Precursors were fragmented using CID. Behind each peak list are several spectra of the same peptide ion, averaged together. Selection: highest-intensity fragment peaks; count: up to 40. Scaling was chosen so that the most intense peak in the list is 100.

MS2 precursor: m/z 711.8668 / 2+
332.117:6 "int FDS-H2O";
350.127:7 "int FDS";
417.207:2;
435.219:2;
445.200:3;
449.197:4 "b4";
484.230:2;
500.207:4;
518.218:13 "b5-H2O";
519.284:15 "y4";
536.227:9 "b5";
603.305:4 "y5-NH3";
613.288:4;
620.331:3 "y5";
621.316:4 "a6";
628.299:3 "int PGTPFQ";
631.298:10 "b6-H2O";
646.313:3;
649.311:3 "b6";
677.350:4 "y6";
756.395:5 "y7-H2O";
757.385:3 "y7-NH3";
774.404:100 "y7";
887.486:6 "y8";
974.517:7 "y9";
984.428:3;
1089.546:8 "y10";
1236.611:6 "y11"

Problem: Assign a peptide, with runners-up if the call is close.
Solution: SVFDSIPGTPFQK [secure, 99%]

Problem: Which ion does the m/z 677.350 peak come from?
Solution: The peak at m/z 677.350 is assigned to y6, which represents the last 6 residues (GTPFQK), charge 1+.

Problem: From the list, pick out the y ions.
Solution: y4, y5, y6, y7, y8, y9, y10 and y11.

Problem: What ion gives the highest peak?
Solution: The annotation at m/z 774.404 is y7, which stands for the last 7 residues (PGTPFQK), charge 1+.